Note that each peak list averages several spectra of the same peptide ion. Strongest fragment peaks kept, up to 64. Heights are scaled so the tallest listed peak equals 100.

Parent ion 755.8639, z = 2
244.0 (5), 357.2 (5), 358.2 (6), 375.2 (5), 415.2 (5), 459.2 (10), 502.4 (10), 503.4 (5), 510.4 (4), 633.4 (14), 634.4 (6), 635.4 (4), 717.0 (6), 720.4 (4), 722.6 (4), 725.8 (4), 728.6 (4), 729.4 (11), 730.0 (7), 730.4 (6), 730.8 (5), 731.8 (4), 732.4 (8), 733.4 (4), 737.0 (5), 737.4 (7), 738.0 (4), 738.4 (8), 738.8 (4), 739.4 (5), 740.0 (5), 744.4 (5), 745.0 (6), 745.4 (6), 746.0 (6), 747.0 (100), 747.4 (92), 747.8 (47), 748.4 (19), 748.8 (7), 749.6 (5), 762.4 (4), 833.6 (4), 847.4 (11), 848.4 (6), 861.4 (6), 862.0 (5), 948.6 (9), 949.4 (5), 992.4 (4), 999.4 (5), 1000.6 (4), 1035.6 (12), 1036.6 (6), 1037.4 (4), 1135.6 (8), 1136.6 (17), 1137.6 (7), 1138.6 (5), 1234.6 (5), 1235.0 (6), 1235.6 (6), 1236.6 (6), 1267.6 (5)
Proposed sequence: QFVTSTDVMSGNPK
Reliability: secure
Chemical formula: C64H103N17O23S
Calculated mass: 1509.7133 Da
Intensity explained: 44%
Cleavages seen: 10 of 13
Source protein: Plastin-3 (pls3, Q6DG81)
Position in protein: 347-360
Annotated peaks:
747.0 precursor-H2O++
1136.6 y11+
633.4 y6+
1035.6 y10+
847.4 y8+
459.2 b4-NH3+
502.4 y5+
948.6 y9+
732.4 y7+
1135.6 b11-H2O+
1137.6 y11+ isotope
861.4 b8-NH3+
848.4 y8+ isotope
1235.6 y12+
634.4 y6+ isotope
1036.6 y10+ isotope
1236.6 y12+ isotope
375.2 b3+
357.2 b3-H2O+
1267.6 b12+
415.2 y4+
949.4 y9+ isotope
733.4 y7+ isotope
762.4 b7-NH3+

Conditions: The analysed material came from Danio rerio. Acquired with CID fragmentation. The fragment scans are low resolution (about ±0.5 m/z).